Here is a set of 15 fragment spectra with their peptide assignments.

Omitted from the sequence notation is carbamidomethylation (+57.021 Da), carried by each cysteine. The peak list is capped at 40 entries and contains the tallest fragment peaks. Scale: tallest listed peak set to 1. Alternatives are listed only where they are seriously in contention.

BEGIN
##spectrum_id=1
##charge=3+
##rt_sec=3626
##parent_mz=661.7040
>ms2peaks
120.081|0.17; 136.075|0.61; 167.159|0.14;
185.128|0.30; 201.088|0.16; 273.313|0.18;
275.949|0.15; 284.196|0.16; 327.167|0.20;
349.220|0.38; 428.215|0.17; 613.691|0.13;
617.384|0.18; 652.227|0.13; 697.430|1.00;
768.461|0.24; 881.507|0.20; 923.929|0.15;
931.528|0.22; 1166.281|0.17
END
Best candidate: LAVPTQTPLMYAPILQAR (confidence 90%)
Calculated monoisotopic mass: 1982.1023 Da
Share of listed intensity explained: 58%
From protein: Protein gfi-3 (gfi-3, Q93903)
Location: 312-329
Observed mass: 1982.090 Da
Interpreted peaks:
mz,ion
697.43,y6+
349.22,y6++
768.46,y7+
931.53,y8+
185.13,b2+
284.20,b3+
136.08,imm Y

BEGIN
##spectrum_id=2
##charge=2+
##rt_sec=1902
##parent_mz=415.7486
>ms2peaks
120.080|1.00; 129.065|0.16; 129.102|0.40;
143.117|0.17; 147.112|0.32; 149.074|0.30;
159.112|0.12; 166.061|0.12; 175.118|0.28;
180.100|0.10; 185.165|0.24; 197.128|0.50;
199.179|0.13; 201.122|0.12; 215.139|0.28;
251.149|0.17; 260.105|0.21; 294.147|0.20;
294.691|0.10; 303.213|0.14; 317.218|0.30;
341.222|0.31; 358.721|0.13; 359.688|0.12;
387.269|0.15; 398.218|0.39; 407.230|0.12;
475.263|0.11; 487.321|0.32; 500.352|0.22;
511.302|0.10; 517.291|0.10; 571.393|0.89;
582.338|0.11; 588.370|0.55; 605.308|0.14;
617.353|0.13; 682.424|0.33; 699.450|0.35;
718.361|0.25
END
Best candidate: MQALVIR (confidence 99%)
Calculated monoisotopic mass: 829.4844 Da
Share of listed intensity explained: 25%
From protein: Sex-determining protein fem-1 (fem-1, P17221)
Location: 328-334
Observed mass: 829.483 Da
Interpreted peaks:
mz,ion
175.12,y1+
387.27,y3+
500.35,y4+
571.39,y5+
699.45,y6+
260.11,b2+
682.42,y6-NH3+
407.23,precursor-NH3++

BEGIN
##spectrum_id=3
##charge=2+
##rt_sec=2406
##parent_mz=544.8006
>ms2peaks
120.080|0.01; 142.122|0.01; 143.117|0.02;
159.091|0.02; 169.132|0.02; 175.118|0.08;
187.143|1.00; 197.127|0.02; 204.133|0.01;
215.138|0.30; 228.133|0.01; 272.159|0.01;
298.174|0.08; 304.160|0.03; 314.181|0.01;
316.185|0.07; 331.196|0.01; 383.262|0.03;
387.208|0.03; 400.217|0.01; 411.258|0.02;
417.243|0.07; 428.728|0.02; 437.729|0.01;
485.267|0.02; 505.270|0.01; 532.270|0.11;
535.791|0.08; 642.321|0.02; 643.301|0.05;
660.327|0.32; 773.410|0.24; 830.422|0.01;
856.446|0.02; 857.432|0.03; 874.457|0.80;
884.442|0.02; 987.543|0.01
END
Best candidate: TLTLQDLER (confidence 99%)
Calculated monoisotopic mass: 1087.5873 Da
Share of listed intensity explained: 94%
From protein: Protein sepa-1 (sepa-1, G5EC37)
Location: 169-177
Observed mass: 1087.587 Da
Interpreted peaks:
mz,ion
175.12,y1+
304.16,y2+
417.24,y3+
532.27,y4+
660.33,y5+
773.41,y6+
387.21,y6++
874.46,y7+
437.73,y7++
987.54,y8+
215.14,b2+
316.19,b3+
400.22,y3-NH3+
642.32,y5-H2O+
643.30,y5-NH3+
856.45,y7-H2O+
857.43,y7-NH3+
428.73,y7-H2O++
485.27,y8-H2O++
197.13,b2-H2O+
298.17,b3-H2O+
411.26,b4-H2O+
187.14,a2+
535.79,precursor-H2O++

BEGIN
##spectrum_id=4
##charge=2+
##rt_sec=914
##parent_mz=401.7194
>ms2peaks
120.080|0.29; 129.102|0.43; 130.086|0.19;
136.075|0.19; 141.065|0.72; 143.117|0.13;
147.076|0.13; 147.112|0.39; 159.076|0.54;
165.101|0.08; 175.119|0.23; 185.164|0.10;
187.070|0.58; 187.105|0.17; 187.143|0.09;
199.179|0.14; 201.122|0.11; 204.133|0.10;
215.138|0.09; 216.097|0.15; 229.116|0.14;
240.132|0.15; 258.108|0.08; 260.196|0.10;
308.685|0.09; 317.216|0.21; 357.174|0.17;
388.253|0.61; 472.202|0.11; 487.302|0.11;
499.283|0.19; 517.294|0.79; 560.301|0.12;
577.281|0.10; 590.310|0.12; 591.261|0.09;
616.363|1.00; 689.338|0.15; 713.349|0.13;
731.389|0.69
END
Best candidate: ADVEAGIK (confidence 99%)
Calculated monoisotopic mass: 801.4232 Da
Share of listed intensity explained: 63%
From protein: protein-disulfide reductase (C30H6.8, Q9XVR3)
Location: 155-162
Observed mass: 801.424 Da
Interpreted peaks:
mz,ion
147.11,y1+
260.20,y2+
317.22,y3+
388.25,y4+
517.29,y5+
616.36,y6+
308.69,y6++
731.39,y7+
187.07,b2+
129.10,y1-H2O+
130.09,y1-NH3+
499.28,y5-H2O+
159.08,a2+
201.12,int(VE-CO)
229.12,int(VE)
258.11,int(EAG)
357.17,int(VEAG)

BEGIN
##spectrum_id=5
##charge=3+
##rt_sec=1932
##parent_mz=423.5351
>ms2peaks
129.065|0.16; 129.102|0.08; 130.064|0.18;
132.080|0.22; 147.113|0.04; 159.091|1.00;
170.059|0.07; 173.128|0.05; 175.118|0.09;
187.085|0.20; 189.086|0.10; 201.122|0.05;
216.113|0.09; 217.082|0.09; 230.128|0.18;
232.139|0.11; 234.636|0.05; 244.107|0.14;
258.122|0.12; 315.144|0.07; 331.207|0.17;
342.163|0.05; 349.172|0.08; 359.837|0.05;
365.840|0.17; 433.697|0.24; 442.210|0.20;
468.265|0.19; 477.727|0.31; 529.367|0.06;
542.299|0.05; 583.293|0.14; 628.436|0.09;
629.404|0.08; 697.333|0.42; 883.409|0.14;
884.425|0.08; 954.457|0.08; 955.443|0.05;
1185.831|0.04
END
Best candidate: AGWAWNDHVGR (confidence 99%)
Calculated monoisotopic mass: 1267.5847 Da
Share of listed intensity explained: 69%
From protein: TRansport of membrane to Cell Surface (trcs-2, Q22047)
Location: 285-295
Observed mass: 1267.583 Da
Interpreted peaks:
mz,ion
175.12,y1+
232.14,y2+
331.21,y3+
468.27,y4+
234.64,y4++
583.29,y5+
697.33,y6+
349.17,y6++
883.41,y7+
442.21,y7++
954.46,y8+
477.73,y8++
129.07,b2+
315.14,b3+
433.70,y7-NH3++
216.11,int(GW-CO)
230.13,int(WA-CO)
244.11,int(GW)
258.12,int(WA)
159.09,imm W

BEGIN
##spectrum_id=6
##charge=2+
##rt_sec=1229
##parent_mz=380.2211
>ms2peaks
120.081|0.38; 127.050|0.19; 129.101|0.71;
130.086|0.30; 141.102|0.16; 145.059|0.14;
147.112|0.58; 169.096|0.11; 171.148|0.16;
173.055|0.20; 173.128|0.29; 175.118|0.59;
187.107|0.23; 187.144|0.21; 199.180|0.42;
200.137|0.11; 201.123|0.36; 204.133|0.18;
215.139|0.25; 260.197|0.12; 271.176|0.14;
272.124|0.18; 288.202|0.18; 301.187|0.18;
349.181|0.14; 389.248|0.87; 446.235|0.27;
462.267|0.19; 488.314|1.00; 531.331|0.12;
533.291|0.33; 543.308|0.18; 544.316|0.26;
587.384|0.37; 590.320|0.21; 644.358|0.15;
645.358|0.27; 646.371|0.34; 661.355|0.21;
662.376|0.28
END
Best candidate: GDVVTIR (confidence 98%)
Calculated monoisotopic mass: 758.4287 Da
Share of listed intensity explained: 32%
From protein: Small ribosomal subunit protein eS24 (rps-24, Q1XFY9)
Location: 2-8
Observed mass: 758.428 Da
Interpreted peaks:
mz,ion
175.12,y1+
288.20,y2+
389.25,y3+
488.31,y4+
587.38,y5+
173.06,b2+
272.12,b3+
271.18,y2-NH3+
145.06,a2+

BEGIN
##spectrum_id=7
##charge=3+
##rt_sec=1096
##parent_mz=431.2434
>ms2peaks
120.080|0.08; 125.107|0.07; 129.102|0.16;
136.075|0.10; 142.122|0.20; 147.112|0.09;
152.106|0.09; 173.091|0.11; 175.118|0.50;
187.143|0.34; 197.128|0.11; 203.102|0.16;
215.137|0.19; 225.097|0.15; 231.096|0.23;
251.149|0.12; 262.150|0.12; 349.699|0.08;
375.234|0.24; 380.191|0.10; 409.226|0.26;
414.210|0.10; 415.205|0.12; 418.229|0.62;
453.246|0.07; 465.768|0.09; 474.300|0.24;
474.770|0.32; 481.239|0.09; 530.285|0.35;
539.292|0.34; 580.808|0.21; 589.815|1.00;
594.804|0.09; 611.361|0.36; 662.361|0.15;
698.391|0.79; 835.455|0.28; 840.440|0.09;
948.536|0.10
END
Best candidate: LTELHSHVLSR (confidence 99%)
Calculated monoisotopic mass: 1290.7044 Da
Share of listed intensity explained: 83%
From protein: Hepatocyte growth factor-regulated tyrosine kinase substrate (hgrs-1, Q17796)
Location: 442-452
Observed mass: 1290.708 Da
Interpreted peaks:
mz,ion
175.12,y1+
262.15,y2+
375.23,y3+
474.30,y4+
611.36,y5+
698.39,y6+
349.70,y6++
835.46,y7+
418.23,y7++
948.54,y8+
474.77,y8++
539.29,y9++
589.82,y10++
215.14,b2+
409.23,y7-H2O++
465.77,y8-H2O++
530.29,y9-H2O++
580.81,y10-H2O++
197.13,b2-H2O+
187.14,a2+
203.10,int(TE-CO)
225.10,int(HS)
231.10,int(TE)
251.15,int(LH)
380.19,int(ELH)
481.24,int(TELH)

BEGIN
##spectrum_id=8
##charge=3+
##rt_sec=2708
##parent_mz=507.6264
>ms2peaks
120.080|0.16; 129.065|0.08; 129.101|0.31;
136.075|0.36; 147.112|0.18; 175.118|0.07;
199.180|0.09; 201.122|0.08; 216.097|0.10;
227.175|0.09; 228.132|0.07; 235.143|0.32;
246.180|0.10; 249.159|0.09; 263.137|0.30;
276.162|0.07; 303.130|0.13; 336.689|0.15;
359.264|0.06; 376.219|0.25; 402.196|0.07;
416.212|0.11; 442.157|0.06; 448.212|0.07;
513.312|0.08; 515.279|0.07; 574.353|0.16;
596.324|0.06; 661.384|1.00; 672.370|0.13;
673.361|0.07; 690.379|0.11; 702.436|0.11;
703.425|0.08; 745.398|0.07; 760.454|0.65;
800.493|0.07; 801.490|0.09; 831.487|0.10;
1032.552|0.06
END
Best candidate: VYILNSAVSSQIVK (confidence 99%)
Calculated monoisotopic mass: 1519.8610 Da
Share of listed intensity explained: 77%
From protein: Phosphoglucomutase-2 (pgm-2, O45934)
Location: 358-371
Observed mass: 1519.857 Da
Interpreted peaks:
mz,ion
147.11,y1+
246.18,y2+
359.26,y3+
574.35,y5+
661.38,y6+
760.45,y7+
831.49,y8+
1032.55,y10+
263.14,b2+
376.22,b3+
690.38,b6+
129.10,y1-H2O+
672.37,b6-H2O+
673.36,b6-NH3+
235.14,a2+
199.18,int(IL-CO)
216.10,int(SQ)
227.18,int(IL)
228.13,int(LN)
303.13,int(SSQ)
402.20,int(VSSQ)
416.21,int(SSQI)
136.08,imm Y

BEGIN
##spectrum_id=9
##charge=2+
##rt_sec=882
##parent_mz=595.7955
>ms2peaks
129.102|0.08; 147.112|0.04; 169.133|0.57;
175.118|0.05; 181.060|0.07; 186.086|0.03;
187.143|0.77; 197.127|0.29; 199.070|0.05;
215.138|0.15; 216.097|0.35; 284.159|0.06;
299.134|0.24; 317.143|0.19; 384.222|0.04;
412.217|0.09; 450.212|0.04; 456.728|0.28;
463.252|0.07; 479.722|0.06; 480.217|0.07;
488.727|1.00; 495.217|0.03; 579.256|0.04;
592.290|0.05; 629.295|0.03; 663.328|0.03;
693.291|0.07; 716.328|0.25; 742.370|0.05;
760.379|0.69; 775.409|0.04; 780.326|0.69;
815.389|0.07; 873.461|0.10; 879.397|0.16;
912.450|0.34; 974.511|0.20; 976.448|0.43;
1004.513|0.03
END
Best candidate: TIPVSNEQM[Oxidation]R (confidence 99%)
Calculated monoisotopic mass: 1189.5761 Da
Share of listed intensity explained: 61%
From protein: Mortality factor related protein 1 (mrg-1, A7DTF0)
Location: 169-178
Observed mass: 1189.576 Da
Interpreted peaks:
mz,ion
175.12,y1+
450.21,y3+
579.26,y4+
693.29,y5+
780.33,y6+
879.40,y7+
976.45,y8+
488.73,y8++
215.14,b2+
629.30,y5-CH4SO+
716.33,y6-CH4SO+
912.45,y8-CH4SO+
456.73,y8-CH4SO++
479.72,y8-H2O++
480.22,y8-NH3++
197.13,b2-H2O+
187.14,a2+
284.16,int(PVS)

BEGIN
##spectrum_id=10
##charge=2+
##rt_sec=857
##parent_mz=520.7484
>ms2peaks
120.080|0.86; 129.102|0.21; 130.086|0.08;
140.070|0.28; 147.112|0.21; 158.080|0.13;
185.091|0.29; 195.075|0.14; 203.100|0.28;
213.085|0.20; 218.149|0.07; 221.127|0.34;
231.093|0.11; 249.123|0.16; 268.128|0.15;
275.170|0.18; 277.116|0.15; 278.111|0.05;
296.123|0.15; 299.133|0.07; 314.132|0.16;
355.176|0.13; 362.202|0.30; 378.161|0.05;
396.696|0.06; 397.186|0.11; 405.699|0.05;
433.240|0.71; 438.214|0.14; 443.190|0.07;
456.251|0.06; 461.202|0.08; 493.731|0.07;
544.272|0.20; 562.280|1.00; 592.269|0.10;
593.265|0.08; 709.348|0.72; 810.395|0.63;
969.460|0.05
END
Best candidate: ETTFEASGAK (confidence 99%)
Calculated monoisotopic mass: 1039.4822 Da
Share of listed intensity explained: 79%
From protein: Bromodomain-containing protein bet-1 (bet-1, Q95Y80)
Location: 408-417
Observed mass: 1039.482 Da
Interpreted peaks:
mz,ion
147.11,y1+
218.15,y2+
275.17,y3+
362.20,y4+
433.24,y5+
562.28,y6+
709.35,y7+
355.18,y7++
810.40,y8+
405.70,y8++
231.09,b2+
129.10,y1-H2O+
130.09,y1-NH3+
544.27,y6-H2O+
396.70,y8-H2O++
397.19,y8-NH3++
213.09,b2-H2O+
314.13,b3-H2O+
461.20,b4-H2O+
203.10,a2+
221.13,int(TF-CO)
249.12,int(TF)
277.12,int(FE)
378.16,int(TFE)
120.08,imm F

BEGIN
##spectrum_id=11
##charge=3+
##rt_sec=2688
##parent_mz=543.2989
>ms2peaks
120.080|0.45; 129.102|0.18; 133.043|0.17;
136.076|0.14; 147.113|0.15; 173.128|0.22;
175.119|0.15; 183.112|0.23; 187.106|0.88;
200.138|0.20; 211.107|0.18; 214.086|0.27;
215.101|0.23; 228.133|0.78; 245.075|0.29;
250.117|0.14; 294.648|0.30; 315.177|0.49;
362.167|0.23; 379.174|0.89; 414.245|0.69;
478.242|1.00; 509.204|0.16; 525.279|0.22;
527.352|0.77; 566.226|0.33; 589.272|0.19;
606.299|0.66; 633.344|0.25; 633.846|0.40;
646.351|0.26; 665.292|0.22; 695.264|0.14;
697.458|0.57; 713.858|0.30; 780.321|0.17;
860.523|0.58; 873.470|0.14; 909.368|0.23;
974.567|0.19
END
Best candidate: VQLAQSQQVAELWK (confidence 90%)
Calculated monoisotopic mass: 1626.8730 Da
Share of listed intensity explained: 13%
From protein: Allophagy receptor allo-1 (allo-1, Q9U389)
Location: 221-234
Observed mass: 1626.875 Da
Interpreted peaks:
mz,ion
147.11,y1+
646.35,y5+
873.47,y7+
228.13,b2+
129.10,y1-H2O+
211.11,b2-NH3+
200.14,a2+

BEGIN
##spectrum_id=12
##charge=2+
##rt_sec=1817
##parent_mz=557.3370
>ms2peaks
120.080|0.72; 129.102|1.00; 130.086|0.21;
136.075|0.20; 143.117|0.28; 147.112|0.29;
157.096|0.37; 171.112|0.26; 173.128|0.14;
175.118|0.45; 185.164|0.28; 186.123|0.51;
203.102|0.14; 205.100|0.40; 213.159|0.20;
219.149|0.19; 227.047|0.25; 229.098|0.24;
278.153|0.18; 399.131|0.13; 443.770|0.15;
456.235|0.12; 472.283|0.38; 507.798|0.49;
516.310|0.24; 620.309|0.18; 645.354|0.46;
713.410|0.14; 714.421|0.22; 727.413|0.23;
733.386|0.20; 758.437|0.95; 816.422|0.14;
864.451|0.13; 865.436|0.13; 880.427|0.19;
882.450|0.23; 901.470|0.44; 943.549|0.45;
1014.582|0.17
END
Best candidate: VAGKLELLDR (confidence 99%)
Calculated monoisotopic mass: 1112.6554 Da
Share of listed intensity explained: 35%
From protein: SWI/SNF chromatin remodeling complex core catalytic subunit swsn-4 (swsn-4, G5EF53)
Location: 848-857
Observed mass: 1112.659 Da
Interpreted peaks:
mz,ion
175.12,y1+
516.31,y4+
645.35,y5+
758.44,y6+
443.77,y7++
943.55,y8+
472.28,y8++
1014.58,y9+
507.80,y9++
171.11,b2+
143.12,a2+

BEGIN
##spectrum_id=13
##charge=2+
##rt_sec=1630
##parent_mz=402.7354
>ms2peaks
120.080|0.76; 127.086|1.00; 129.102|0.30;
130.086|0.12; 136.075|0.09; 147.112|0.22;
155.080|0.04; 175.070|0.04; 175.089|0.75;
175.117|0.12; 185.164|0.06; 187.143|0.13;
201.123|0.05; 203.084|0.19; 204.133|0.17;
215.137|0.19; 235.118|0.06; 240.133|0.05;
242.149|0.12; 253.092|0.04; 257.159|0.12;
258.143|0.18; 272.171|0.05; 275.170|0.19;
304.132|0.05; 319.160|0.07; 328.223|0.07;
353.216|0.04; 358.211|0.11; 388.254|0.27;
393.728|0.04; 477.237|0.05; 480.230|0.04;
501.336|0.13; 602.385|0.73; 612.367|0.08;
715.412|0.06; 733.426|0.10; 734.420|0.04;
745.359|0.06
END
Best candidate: AMTLLQK (confidence 99%)
Calculated monoisotopic mass: 803.4575 Da
Share of listed intensity explained: 58%
From protein: Winged helix-turn-helix domain-containing protein (CELE_H14E04.2, H2L0A6)
Location: 126-132
Observed mass: 803.456 Da
Interpreted peaks:
mz,ion
147.11,y1+
275.17,y2+
388.25,y3+
501.34,y4+
602.39,y5+
733.43,y6+
203.08,b2+
304.13,b3+
129.10,y1-H2O+
130.09,y1-NH3+
257.16,y2-H2O+
258.14,y2-NH3+
715.41,y6-H2O+
358.21,y6-H2O++
175.09,a2+
393.73,precursor-H2O++
187.14,int(TL-CO)
215.14,int(TL)
242.15,int(LQ)
328.22,int(TLL)

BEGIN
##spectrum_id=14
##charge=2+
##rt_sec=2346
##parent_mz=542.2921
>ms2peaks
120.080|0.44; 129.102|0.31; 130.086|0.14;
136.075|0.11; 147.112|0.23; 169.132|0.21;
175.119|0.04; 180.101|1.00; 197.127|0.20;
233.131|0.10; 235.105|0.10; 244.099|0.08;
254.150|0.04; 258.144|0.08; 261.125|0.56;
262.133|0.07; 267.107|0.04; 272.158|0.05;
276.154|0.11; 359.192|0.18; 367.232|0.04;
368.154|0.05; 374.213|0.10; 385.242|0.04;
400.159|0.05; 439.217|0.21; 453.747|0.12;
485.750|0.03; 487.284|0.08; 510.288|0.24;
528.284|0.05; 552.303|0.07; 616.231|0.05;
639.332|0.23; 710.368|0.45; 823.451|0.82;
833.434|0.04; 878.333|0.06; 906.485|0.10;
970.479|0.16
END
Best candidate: LM[Oxidation]LASLYEK (confidence 99%)
Calculated monoisotopic mass: 1082.5682 Da
Share of listed intensity explained: 64%
From protein: COP9 signalosome complex subunit 4 (csn-4, Q9N359)
Location: 115-123
Observed mass: 1082.570 Da
Interpreted peaks:
mz,ion
147.11,y1+
276.15,y2+
439.22,y3+
552.30,y4+
639.33,y5+
710.37,y6+
823.45,y7+
970.48,y8+
485.75,y8++
261.13,b2+
374.21,b3+
129.10,y1-H2O+
130.09,y1-NH3+
258.14,y2-H2O+
906.49,y8-CH4SO+
453.75,y8-CH4SO++
197.13,b2-CH4SO+
233.13,a2+
510.29,precursor-CH4SO++
254.15,int(LAS-H2O)
272.16,int(LAS)
385.24,int(LASL)
136.08,imm Y

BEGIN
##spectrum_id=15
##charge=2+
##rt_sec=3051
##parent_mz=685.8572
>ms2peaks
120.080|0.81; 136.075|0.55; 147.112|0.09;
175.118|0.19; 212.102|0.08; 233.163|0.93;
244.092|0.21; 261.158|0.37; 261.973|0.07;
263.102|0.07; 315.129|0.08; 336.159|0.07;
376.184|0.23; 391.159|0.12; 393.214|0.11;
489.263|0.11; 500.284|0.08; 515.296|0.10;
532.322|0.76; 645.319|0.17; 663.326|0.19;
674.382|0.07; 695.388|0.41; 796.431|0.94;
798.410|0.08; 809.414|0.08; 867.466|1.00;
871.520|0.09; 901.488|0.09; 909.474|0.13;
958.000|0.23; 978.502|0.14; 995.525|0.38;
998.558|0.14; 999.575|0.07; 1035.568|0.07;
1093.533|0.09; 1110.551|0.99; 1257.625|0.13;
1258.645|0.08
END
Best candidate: LFDQATYPFIR (confidence 99%)
Calculated monoisotopic mass: 1369.7030 Da
Share of listed intensity explained: 81%
From protein: Probable cyclin-dependent kinase 9 (cdk-9, Q9TVL3)
Location: 70-80
Observed mass: 1369.700 Da
Interpreted peaks:
mz,ion
175.12,y1+
532.32,y4+
695.39,y5+
796.43,y6+
867.47,y7+
995.53,y8+
1110.55,y9+
1257.63,y10+
261.16,b2+
376.18,b3+
515.30,y4-NH3+
978.50,y8-NH3+
489.26,y8-H2O++
1093.53,y9-NH3+
233.16,a2+
244.09,int(DQ)
263.10,int(FD)
315.13,int(DQA)
391.16,int(FDQ)
120.08,imm F
136.08,imm Y

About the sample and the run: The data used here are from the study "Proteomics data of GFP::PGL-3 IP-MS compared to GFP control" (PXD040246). The sample was prepared from Caenorhabditis elegans. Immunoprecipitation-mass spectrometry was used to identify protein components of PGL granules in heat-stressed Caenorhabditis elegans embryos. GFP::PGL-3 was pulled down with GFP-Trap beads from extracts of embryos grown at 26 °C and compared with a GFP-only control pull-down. Sample details: material: embryos; treatment: heat stress (26 °C); extract: GFP-Trap immunoprecipitation. Proteins were subjected to digestion with trypsin. Mass spectrometer Orbitrap Exploris 480, fragmentation HCD.